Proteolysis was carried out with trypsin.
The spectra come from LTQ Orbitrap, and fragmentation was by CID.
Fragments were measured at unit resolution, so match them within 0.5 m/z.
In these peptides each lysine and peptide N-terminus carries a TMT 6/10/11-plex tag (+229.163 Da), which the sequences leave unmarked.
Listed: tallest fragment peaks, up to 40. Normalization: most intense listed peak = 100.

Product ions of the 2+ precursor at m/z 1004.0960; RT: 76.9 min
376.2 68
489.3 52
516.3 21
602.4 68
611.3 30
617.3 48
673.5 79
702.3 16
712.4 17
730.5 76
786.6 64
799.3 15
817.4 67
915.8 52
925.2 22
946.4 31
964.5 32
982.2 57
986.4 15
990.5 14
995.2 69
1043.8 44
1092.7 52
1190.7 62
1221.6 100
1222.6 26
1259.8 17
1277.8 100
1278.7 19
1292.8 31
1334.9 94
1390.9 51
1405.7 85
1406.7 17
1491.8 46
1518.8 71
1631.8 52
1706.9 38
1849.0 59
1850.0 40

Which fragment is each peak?
1277.8  y9
1221.6  b9
1334.9  b10
1405.7  b11
673.5  y4
730.5  b5
1518.8  b12
995.2  precursor-H2O^2
602.4  y3
376.2  y1
817.4  b6
786.6  y5
1190.7  y8
1631.8  b13
1092.7  b8
915.8  y6
489.3  y2
1390.9  y10
617.3  b4
1491.8  y11
1043.8  y7
1706.9  y13
964.5  b7
946.4  b7-H2O
1222.6  b9+i
516.3  b3
1278.7  y9+i
1259.8  y9-H2O
1406.7  b11+i
712.4  b5-H2O
702.3  a5
799.3  b6-H2O

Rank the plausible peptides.
* ASQTLSFQEIALLK (confidence 0.99)